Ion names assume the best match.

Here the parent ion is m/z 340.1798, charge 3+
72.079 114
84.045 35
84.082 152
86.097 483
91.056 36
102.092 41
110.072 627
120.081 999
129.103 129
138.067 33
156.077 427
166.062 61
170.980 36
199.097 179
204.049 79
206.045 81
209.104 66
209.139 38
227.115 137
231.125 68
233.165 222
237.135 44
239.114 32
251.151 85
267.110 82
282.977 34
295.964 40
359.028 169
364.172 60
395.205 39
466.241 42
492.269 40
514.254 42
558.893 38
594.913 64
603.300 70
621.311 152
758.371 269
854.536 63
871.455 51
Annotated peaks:
y1 +H 156.08
y2 +A 227.12
y3 +H 364.17
y4 +K 492.27
y5 +E 621.31
y6 +H 758.37
y7 +I 871.46
y1-H2O 138.07
y2-H2O 209.10
y5-H2O 603.30
a2 233.17
internal HE-CO 239.11
internal IH 251.15
internal HE 267.11
internal HEK 395.21
internal EKHA 466.24
E-H2O immonium 84.05
K-NH3 immonium 84.08
L/I immonium 86.10
H immonium 110.07
F immonium 120.08
Shortlist:
1) FIHEKHAH (99%)
Modifications: none
Elemental formula: C47H67N15O11
Mass error: +3.1 ppm
Intensity explained: 75%
Bonds covered: 7 of 7
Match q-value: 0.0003
From protein: Kynureninase (KYNU, Q16719)
Position in protein: 289-296
Order not shown by the fragments: none

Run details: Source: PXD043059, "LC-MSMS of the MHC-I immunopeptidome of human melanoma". Sample organism: Homo sapiens. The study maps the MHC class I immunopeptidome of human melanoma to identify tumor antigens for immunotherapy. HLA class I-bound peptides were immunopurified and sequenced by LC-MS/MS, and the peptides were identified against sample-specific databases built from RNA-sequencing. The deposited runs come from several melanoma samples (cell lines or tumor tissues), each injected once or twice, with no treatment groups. Conditions of this sample: extract: MHC class I immunoprecipitated peptides. Note that the peptides were measured with no protease digestion. Analysis was carried out on orbitrap.